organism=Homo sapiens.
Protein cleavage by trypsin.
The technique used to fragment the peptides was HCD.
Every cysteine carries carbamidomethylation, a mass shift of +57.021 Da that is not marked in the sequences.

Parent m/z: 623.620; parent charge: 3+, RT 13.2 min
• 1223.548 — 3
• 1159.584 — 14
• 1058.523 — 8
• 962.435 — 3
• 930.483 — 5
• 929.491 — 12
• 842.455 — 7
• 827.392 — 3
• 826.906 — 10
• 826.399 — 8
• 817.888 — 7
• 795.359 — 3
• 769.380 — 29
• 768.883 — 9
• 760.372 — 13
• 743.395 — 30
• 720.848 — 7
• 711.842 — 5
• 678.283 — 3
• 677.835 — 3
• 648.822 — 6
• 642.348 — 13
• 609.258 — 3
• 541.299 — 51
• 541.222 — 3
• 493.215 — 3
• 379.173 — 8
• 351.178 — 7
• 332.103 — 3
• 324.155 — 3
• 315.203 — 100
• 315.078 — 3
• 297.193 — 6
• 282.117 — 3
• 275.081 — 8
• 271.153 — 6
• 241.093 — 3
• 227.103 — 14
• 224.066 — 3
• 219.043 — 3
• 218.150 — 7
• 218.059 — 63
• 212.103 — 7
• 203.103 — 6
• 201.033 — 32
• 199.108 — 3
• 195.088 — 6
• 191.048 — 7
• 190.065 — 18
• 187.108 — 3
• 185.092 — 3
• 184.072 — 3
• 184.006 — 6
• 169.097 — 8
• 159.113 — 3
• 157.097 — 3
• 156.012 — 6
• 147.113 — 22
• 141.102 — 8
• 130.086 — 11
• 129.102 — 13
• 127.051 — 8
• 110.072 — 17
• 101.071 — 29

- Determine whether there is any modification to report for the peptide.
  Yes. Modification list: deamidation on Q9.

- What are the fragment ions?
  147.11,y_1 +K
218.15,y_2 +A
315.20,y_3 +P
541.30,y_5 +PE
271.15,y_5^2
642.35,y_6 +T
743.40,y_7 +T
842.46,y_8 +V
929.49,y_9 +S
1159.58,y_11 +TQ[+0.9840]
648.82,y_12^2 +H
720.85,y_14^2 +SG
769.38,y_15^2 +P
826.40,y_16^2 +N
218.06,b_2 +GC
332.10,b_3 +N
129.10,y_1-18
130.09,y_1-17
297.19,y_3-18
711.84,y_14-18^2
760.37,y_15-18^2
817.89,y_16-17^2
315.08,b_3-17
190.07,a_2
141.10,internal PA-28
157.10,internal PS-28
159.11,internal SV-28
169.10,internal PA
185.09,internal PS
187.11,internal SV
195.09,internal GH
199.11,internal TP
203.10,internal TT
212.10,internal NP
227.10,internal PE
275.08,internal CN
324.16,internal PEP
379.17,internal PSGH
110.07,Imm-H
826.91,y_16^2+i

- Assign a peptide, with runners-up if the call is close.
  GCNPSGHTQ[+0.9840]SVTTPEPAK - 0.99

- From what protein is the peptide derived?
  Breast carcinoma-amplified sequence 1 (BCAS1, O75363), residues 342 to 359.

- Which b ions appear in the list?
  b2 and b3.

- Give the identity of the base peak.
  The signal at m/z 315.203 is annotated y_3: the last 3 residues (PAK), charge 1+.